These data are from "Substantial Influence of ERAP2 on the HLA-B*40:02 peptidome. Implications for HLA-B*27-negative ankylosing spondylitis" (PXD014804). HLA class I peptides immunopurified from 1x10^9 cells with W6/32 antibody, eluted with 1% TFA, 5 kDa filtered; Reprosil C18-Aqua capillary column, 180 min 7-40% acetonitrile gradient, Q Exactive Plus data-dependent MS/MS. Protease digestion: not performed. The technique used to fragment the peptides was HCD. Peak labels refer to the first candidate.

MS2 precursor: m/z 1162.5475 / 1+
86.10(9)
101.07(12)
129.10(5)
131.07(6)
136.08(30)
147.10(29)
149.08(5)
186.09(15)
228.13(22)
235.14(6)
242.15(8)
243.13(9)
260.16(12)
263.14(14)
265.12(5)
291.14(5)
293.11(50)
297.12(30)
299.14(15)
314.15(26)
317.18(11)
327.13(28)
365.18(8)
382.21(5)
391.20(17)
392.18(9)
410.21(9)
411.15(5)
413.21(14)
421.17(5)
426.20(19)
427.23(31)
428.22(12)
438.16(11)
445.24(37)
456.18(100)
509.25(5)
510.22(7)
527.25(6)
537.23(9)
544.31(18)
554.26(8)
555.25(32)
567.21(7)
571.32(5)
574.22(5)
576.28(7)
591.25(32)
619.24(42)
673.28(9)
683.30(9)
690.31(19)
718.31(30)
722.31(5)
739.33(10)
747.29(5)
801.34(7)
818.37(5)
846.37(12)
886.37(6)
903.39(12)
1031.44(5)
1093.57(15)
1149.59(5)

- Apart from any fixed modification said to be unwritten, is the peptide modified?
  No modifications to list.

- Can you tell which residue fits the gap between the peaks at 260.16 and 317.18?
  Measured gap 57.02 versus residue mass 57.02: a match to glycine (G).

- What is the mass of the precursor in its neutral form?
  1161.540 Da, the result of (m/z minus 1.00728) times 1.

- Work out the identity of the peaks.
  86.10 [imm L/I], 101.07 [imm Q], 136.08 [imm Y], 186.09 [internal-QG], 228.13 [internal-VQ], 235.14 [internal-YV-CO], 242.15 [y2-H2O], 260.16 [y2], 263.14 [internal-YV], 265.12 [a2], 293.11 [b2], 299.14 [internal-YY-CO], 314.15 [internal-QGQ], 317.18 [y3], 327.13 [internal-YY], 391.20 [internal-YVQ], 413.21 [internal-VQGQ], 426.20 [internal-YYV], 427.23 [y4-H2O], 428.22 [y4-NH3], 445.24 [y4], 456.18 [b3], 544.31 [y5], 554.26 [internal-YYVQ], 555.25 [internal-EYYV], 591.25 [a4], 619.24 [b4], 690.31 [a5], 718.31 [b5], 818.37 [a6], 846.37 [b6], 886.37 [b7-NH3], 903.39 [b7], 1031.44 [b8]

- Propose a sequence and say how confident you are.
  YEYYVQGQI (99%)